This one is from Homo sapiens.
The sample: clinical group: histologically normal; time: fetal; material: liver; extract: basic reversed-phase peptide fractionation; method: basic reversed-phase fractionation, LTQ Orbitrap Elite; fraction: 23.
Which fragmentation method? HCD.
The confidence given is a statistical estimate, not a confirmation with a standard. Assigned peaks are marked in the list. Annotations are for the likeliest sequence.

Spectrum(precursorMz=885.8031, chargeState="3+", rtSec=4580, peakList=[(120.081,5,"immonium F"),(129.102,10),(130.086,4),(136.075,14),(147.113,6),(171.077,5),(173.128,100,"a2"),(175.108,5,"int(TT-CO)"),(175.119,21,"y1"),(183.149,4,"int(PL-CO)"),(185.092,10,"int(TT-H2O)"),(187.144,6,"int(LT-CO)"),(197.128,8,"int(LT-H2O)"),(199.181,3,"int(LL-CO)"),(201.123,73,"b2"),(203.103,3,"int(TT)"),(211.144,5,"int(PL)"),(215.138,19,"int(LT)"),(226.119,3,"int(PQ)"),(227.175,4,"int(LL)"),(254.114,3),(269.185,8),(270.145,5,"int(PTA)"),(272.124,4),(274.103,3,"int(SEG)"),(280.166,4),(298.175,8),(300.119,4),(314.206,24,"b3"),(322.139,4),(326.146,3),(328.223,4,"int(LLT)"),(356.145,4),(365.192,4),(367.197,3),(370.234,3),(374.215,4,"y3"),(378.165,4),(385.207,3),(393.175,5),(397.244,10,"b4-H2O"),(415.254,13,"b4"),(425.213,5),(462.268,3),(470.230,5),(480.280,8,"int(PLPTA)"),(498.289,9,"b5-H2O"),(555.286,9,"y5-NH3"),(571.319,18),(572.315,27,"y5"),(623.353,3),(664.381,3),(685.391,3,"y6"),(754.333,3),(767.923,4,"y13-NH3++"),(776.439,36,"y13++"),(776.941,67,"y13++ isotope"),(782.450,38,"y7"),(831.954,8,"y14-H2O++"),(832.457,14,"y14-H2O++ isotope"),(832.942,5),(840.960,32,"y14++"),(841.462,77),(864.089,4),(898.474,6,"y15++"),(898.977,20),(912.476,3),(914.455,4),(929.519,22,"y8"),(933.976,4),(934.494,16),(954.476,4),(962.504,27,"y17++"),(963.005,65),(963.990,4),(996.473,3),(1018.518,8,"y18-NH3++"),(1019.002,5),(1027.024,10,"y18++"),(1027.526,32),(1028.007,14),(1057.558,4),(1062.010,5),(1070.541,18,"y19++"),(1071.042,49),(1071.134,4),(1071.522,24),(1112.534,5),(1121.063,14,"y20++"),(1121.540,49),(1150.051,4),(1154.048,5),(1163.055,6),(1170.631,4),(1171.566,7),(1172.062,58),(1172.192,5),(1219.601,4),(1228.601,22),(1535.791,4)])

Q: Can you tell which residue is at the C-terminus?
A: Arginine (R).

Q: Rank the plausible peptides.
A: SLLTTSEGADEPQRLQFPLPTAQR, very strong, 99%

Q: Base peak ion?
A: Identity of m/z 173.128: a2 - the first 2 residues (SL), charge 1+, minus CO.

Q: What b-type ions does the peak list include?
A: b2, b3 and b4.

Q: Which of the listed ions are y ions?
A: y1, y3, y5, y6, y7, y8, y13, y14, y15, y17, y18, y19 and y20.